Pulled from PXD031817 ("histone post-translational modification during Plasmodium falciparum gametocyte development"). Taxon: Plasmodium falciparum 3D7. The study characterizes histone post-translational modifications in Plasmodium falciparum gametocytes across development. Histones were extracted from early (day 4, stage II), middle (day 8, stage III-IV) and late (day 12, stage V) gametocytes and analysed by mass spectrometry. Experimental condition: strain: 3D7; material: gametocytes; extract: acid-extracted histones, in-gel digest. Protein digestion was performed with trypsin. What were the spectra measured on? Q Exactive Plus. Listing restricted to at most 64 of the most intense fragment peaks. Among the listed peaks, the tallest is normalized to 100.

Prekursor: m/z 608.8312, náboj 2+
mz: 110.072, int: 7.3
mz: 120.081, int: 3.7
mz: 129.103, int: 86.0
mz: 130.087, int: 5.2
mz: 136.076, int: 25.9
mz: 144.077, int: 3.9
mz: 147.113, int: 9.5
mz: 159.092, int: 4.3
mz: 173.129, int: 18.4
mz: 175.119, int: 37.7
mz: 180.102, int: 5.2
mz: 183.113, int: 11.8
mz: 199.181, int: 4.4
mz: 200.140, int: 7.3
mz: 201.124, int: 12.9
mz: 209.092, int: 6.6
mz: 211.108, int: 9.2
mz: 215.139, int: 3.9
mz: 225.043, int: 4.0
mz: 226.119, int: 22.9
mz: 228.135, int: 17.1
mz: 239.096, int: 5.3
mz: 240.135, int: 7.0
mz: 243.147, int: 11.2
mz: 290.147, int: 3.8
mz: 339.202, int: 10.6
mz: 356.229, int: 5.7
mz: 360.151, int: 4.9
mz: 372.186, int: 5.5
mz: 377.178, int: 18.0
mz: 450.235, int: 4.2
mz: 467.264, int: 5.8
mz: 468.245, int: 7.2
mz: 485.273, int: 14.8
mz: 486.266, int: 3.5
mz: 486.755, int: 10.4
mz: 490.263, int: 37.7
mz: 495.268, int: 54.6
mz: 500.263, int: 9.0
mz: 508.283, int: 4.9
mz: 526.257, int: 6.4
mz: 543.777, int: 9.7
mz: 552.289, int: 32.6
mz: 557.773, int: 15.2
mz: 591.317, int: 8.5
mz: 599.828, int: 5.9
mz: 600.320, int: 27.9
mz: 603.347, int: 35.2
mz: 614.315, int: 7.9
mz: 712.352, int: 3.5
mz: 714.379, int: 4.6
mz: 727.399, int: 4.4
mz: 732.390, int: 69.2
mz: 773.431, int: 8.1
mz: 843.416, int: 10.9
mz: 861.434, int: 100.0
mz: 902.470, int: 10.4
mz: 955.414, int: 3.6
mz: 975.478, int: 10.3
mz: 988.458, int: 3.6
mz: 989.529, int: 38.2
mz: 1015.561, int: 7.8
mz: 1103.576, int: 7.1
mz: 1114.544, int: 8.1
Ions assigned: 175.119 y1, 290.147 y2, 377.178 y3, 490.263 y4, 603.347 y5, 732.390 y6, 861.434 y7, 989.529 y8, 495.268 y8^2+, 1103.576 y9, 552.289 y9^2+, 228.135 b2, 356.229 b3, 485.273 b4, 614.315 b5, 727.399 b6, 360.151 y3-NH3, 714.379 y6-H2O, 843.416 y7-H2O, 486.266 y8-H2O^2+, 486.755 y8-NH3^2+, 543.777 y9-NH3^2+, 211.108 b2-NH3, 339.202 b3-NH3, 467.264 b4-H2O, 468.245 b4-NH3, 200.140 a2, 599.828 precursor-H2O^2+, 600.320 precursor-NH3^2+, 173.129 LS-CO internal, 183.113 LS-H2O internal, 201.124 LS internal, 243.147 NK internal, 372.186 NKE internal
Top candidate: LNKEEILSDR - very high
Explained intensity: 68%
Backbone bonds with an ion: 9 of 9
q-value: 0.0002
Protein: ATP synthase-associated protein, putative (PF3D7_1303000, Q8IET5)
Protein's organism: Plasmodium falciparum
Neutral mass: 1215.648 Da
Stretches of unproven order: none